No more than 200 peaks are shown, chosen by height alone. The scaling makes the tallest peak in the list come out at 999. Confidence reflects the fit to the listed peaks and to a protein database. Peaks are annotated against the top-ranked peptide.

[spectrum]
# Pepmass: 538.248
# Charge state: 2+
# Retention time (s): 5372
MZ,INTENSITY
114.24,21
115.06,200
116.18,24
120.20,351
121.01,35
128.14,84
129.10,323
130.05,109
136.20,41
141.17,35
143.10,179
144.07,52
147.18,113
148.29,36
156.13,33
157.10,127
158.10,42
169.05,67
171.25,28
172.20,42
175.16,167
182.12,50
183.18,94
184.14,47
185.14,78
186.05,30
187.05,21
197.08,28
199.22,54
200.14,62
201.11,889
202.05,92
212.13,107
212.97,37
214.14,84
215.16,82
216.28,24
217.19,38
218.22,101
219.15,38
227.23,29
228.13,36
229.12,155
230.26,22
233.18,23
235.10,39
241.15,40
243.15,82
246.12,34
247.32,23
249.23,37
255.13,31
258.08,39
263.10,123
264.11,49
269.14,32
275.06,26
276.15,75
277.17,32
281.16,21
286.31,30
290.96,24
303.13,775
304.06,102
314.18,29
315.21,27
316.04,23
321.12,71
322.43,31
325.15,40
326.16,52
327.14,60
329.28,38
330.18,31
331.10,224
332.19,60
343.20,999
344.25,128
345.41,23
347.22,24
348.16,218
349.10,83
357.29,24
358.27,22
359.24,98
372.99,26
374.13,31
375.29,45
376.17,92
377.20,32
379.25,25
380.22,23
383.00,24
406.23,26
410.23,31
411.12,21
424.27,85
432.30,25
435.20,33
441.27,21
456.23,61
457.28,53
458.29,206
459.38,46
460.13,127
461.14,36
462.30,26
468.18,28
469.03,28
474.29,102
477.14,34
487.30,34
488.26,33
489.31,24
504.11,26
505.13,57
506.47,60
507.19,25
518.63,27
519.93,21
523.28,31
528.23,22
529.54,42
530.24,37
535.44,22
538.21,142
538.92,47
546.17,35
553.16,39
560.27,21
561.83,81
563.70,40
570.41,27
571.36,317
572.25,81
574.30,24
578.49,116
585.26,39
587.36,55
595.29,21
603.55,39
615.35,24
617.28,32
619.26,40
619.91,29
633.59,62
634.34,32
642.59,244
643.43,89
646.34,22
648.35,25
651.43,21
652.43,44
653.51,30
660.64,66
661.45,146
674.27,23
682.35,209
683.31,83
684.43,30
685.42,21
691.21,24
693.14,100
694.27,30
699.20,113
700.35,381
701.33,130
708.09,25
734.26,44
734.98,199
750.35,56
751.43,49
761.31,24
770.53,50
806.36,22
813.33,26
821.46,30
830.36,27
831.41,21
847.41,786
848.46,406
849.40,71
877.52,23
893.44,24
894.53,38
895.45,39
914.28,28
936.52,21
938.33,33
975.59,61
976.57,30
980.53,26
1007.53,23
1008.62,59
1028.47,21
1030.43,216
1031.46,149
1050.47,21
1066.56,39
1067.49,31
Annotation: 343.20 y3 | 201.11 a1 | 847.41 y7 | 848.46 y7 M+1 | 700.35 y6 | 120.20 imm F | 571.36 y5 | 348.16 a2 | 682.35 y6-H2O | 458.29 y4 | 175.16 y1 | 229.12 y2-NH3 | 701.33 y6 M+1 | 157.10 y1-H2O | 376.17 b2 | 424.27 y7^2+ | 572.25 y5 M+1 | 459.38 y4 M+1 | 246.12 y2 | 377.20 b2 M+1 | 830.36 b6
Top hit: C[+125.0477]FELDPAR (confident, 99%)
Mods: N-ethylmaleimide on C1; Formula: C47H70N12O15S; Cleavages seen: 7 of 7; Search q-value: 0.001; Organism: Homo sapiens; Residues whose order the peaks leave open: none

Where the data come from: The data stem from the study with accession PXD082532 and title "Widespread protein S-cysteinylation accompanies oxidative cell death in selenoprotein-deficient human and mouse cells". The study's record names Homo sapiens and Mus musculus. Sample details: extract: in-gel tryptic digest. Protease for the digest: trypsin. MS/MS on Orbitrap Fusion Lumos, fragmentation by HCD. Low-resolution MS/MS; allow 0.5 m/z on fragment masses.